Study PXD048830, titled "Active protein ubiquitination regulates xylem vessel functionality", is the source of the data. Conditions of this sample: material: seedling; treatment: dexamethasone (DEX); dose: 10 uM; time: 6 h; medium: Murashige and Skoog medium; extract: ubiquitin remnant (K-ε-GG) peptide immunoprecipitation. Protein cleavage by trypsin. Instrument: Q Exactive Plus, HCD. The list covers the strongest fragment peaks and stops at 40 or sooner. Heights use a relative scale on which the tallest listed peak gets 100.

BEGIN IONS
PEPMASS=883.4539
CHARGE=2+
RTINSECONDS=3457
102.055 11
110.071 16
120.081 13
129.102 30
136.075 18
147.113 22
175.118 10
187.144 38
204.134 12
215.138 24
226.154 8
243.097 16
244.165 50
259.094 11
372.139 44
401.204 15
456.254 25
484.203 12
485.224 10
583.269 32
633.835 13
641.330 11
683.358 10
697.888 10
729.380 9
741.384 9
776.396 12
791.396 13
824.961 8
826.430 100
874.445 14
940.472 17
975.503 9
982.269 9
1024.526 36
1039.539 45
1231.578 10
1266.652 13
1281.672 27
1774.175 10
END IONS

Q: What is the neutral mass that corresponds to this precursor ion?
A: 1764.893 Da = 2 × (m/z − 1.00728).

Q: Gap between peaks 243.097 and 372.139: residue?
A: The residue matching the gap of 129.042 is glutamate (E), residue mass 129.043.

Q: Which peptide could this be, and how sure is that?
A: [+42.0106]-AEEIK[+114.0429]NVPEQEVPK, probability 99%

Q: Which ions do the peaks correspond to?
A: y1 at 147.113, y2 at 244.165, y6 at 729.380, y7 at 826.430, y9 at 1039.539, y10 at 1281.672, y11²⁺ at 697.888, b2 at 243.097, b3 at 372.139, b4 at 485.224, b7 at 940.472, y1-H2O at 129.102, y2-H2O at 226.154, parent-H2O²⁺ at 874.445, int EE at 259.094, int K[+114.0429]NV at 456.254, int PEQE at 484.203, int PEQEV at 583.269, imm(E) at 102.055